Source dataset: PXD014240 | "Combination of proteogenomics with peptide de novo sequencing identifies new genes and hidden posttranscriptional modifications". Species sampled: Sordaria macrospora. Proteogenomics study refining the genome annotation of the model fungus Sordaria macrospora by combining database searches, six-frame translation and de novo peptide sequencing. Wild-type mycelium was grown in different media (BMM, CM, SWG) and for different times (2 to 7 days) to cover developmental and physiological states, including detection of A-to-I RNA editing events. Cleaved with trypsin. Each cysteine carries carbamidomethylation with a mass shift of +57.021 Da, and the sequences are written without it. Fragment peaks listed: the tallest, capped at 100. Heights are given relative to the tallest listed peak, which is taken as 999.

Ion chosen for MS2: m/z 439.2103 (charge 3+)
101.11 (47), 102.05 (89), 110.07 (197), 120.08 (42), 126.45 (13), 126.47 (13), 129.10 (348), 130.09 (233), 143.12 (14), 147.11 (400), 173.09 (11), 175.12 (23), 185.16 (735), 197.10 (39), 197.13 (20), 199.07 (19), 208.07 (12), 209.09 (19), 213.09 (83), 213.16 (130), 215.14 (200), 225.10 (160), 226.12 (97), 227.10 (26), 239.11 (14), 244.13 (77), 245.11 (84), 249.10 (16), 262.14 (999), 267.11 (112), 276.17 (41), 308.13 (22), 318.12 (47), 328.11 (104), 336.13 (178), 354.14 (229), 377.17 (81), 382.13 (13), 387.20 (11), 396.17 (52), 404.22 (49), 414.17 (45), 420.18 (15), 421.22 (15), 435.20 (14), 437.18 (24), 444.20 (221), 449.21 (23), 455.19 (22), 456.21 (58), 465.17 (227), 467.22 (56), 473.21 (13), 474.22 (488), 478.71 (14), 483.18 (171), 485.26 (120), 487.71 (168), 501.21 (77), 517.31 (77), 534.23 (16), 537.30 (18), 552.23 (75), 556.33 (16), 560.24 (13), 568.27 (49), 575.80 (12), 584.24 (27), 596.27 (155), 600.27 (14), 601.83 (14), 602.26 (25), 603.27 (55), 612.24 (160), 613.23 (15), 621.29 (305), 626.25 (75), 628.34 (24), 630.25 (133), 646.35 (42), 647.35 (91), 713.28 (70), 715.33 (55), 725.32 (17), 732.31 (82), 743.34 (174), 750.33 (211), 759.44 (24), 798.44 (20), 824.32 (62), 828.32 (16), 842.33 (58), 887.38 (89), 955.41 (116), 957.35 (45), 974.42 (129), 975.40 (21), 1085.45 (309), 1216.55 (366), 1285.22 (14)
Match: VLESHEFPDDK
Certainty: near certain, 99%
Elemental formula: C58H86N14O21 | Monoisotopic mass: 1314.6092 Da | Mass error: -0.1 ppm | Explained intensity: 73% | Cleavages seen: 10 of 10 | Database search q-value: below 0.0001 | Protein's organism: Sordaria macrospora | Stretches of unproven order: none
Ion assignments:
immonium K: 101.11
immonium E: 102.05
immonium H: 110.07
immonium F: 120.08
y1-H2O: 129.10
y1-NH3: 130.09
y1: 147.11
a2: 185.16
internal SH-CO: 197.10
internal PD: 213.09
b2: 213.16
internal SH: 225.10
internal HE-CO: 239.11
y2-H2O: 244.13
y2-NH3: 245.11
internal HE-H2O: 249.10
y2: 262.14
internal HE: 267.11
internal PDD: 328.11
internal ESH-H2O: 336.13
internal ESH: 354.14
y3: 377.17
internal HEF-H2O: 396.17
internal HEF: 414.17
y7-H2O++: 435.20
y7++: 444.20
y4-H2O: 456.21
internal LESH: 467.22
y4: 474.22
y8-H2O++: 478.71
internal ESHE: 483.18
y8++: 487.71
internal SHEF: 501.21
y9++: 552.23
y5-H2O: 603.27
y5: 621.29
y6-H2O: 732.31
y6: 750.33
y7: 887.38
y8: 974.42
y9-H2O: 1085.45
y10: 1216.55
Another precursor seems to contribute: LKGQAGLEIQTR [z=3] - y1 175.12, y2 276.17, y3 404.22, y4 517.31, y5 646.35, y6 759.44